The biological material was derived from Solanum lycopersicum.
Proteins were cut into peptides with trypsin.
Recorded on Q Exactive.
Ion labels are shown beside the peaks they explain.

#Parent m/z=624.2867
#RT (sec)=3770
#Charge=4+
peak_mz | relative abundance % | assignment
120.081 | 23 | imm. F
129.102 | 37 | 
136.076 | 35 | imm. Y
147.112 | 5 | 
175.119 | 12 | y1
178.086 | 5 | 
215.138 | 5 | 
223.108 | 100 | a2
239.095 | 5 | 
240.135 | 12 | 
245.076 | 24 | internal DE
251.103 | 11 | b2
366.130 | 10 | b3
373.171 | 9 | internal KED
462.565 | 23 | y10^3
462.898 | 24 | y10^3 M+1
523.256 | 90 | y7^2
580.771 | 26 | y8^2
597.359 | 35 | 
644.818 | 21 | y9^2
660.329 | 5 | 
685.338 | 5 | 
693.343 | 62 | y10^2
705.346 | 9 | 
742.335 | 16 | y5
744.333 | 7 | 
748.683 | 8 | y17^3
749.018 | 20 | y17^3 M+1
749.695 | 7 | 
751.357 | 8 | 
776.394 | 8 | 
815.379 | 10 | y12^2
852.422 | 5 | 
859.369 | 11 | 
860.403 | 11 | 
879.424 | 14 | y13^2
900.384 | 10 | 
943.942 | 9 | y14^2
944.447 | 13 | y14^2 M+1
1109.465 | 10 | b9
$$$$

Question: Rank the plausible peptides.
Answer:
1) SYDELEKEDPKDFRPYFC[Carbamidomethyl]R 99%

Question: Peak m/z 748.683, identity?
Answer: m/z 748.683 corresponds to y17^3, i.e. the last 17 residues (DELEKEDPKDFRPYFCR), charge 3+.